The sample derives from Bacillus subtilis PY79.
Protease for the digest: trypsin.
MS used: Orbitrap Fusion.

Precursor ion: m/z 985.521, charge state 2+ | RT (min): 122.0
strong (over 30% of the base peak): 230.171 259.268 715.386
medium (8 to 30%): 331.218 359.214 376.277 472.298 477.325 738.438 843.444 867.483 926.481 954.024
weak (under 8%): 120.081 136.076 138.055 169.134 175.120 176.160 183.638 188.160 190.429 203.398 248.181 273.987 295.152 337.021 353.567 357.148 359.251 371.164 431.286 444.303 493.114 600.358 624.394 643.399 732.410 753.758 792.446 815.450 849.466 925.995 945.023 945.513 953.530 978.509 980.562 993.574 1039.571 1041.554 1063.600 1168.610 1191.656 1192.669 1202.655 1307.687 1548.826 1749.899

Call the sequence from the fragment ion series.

At charge 2+, a precursor m/z of 985.521 gives a neutral mass of 1969.027 Da.

Reading the y ions from the C-terminus, with water plus a proton (19.018) as the start:
y1 376.277: +357.259 = K(+229.16)
y2 477.325: +101.048 = T
y3 624.394: +147.069 = F
y4 738.438: +114.044 = N
y5 867.483: +129.045 = E
y6 980.562: +113.079 = L/I
Whole peptide (MH+) minus the last y ion: 989.47 = a gap, not read here

b ladder, starting at 1.007 for a proton, read from the N-terminus:
b1 359.214: +358.207 = E with the terminal +229.16
b2 472.298: +113.084 = L/I
b3 600.358: +128.060 = Q
b4 715.386: +115.028 = D
b5 843.444: +128.058 = Q

From b 843.444, y 980.562 and the neutral mass: 147.04 = M(+15.99)

With a calculated mass of 1969.023 Da, (+229.16)-EIQDQM(+15.99)IENFTK(+229.16) is the matched peptide. The ladders do not distinguish L from I.

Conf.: 0.99
Peaks accounted for: y1 376.277; y2 477.325; y3 624.394; y4 738.438; y5 867.483; y6 980.562; b1 359.214; b2 472.298; b3 600.358; b4 715.386; b5 843.444; y1-NH3 359.251; y5-H2O 849.466; y7-CH4SO 1063.600; y8-CH4SO 1191.656; b6-CH4SO 926.481; b7-CH4SO 1039.571; b8-CH4SO 1168.610; a1 331.218; a2 444.303; a5 815.450; imm. F 120.081; cleaved tag 230.171; y8-CH4SO iso1 1192.669